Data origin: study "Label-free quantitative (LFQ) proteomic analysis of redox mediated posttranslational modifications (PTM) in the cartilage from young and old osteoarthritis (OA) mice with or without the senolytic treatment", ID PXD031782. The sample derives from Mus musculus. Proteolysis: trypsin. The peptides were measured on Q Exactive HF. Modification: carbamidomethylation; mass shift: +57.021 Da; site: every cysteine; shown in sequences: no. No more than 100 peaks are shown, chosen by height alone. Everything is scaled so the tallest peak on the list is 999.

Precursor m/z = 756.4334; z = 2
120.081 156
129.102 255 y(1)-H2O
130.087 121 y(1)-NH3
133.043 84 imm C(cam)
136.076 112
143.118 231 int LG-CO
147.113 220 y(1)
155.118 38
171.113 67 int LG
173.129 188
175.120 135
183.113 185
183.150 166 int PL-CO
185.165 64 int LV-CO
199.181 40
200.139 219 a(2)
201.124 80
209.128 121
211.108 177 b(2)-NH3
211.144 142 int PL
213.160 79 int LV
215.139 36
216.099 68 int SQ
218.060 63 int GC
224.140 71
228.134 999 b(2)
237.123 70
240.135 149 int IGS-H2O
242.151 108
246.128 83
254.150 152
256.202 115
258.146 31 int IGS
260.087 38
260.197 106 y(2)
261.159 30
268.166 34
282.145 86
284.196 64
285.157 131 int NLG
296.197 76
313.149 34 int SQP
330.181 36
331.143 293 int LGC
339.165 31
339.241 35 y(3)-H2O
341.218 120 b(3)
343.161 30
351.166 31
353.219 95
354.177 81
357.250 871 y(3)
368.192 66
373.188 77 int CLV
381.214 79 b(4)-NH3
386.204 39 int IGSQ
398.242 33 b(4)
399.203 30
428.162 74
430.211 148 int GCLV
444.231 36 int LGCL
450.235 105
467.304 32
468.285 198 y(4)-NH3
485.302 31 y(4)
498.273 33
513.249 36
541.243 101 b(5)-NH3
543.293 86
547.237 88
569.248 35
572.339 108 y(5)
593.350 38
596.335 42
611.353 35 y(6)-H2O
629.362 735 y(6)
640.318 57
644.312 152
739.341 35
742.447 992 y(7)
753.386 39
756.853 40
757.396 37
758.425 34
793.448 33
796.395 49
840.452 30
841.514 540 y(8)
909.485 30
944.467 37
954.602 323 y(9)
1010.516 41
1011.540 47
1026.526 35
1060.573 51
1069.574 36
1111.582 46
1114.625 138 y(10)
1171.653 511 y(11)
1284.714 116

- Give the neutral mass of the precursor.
  Computed: 1510.852 Da. Method: (m/z − 1.00728) × 2.

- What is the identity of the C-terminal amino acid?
  Lysine (K)

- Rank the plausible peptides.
  INLGCLVIGSQPLK
Certainty: 99%